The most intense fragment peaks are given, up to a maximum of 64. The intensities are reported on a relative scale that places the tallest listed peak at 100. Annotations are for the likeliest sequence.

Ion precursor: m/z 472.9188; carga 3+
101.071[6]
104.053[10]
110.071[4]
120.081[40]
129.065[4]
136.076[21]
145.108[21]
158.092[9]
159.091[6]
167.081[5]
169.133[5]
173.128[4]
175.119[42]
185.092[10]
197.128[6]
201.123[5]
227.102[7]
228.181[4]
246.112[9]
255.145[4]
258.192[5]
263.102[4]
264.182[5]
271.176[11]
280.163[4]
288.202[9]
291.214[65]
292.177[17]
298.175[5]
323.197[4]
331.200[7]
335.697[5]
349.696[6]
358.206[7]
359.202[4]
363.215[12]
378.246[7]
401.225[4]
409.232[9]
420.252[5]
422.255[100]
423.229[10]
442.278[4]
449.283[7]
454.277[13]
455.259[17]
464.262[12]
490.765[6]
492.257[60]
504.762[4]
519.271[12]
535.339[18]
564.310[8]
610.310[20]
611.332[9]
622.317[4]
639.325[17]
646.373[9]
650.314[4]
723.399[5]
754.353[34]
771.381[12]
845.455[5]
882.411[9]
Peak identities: [(291.214, "y1 +K(itraq4)"), (422.255, "y2 +M"), (535.339, "y3 +I"), (292.177, "b1 +(itraq4)-F"), (363.215, "b2 +A"), (492.257, "b3 +E"), (639.325, "b4 +F"), (754.353, "b5 +D"), (882.411, "b6 +Q"), (646.373, "y4-NH3"), (264.182, "a1"), (464.262, "a3"), (611.332, "a4"), (263.102, "FD internal"), (101.071, "imm Q"), (104.053, "imm M"), (120.081, "imm F"), (145.108, "whole tag")]
Best hit: (itraq4)-FAEFDQIMK(itraq4) (99%)
Mods: an iTRAQ 4-plex tag on the N-terminus and an iTRAQ 4-plex tag on K9
Explained intensity: 55%
Cleavages seen: 8 of 8
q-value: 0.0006
Protein: Unconventional myosin-VI (Myo6, Q64331)
Taxon: Mus musculus
Order taken from the database: none

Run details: Sample origin: Mus musculus. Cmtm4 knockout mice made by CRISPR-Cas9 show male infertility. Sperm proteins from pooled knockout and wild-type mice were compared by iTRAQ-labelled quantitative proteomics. Conditions of this sample: material: sperm; itraq mix: Cmtm4 knockout and wild type. Proteolytic enzyme: trypsin. Measured on Q Exactive.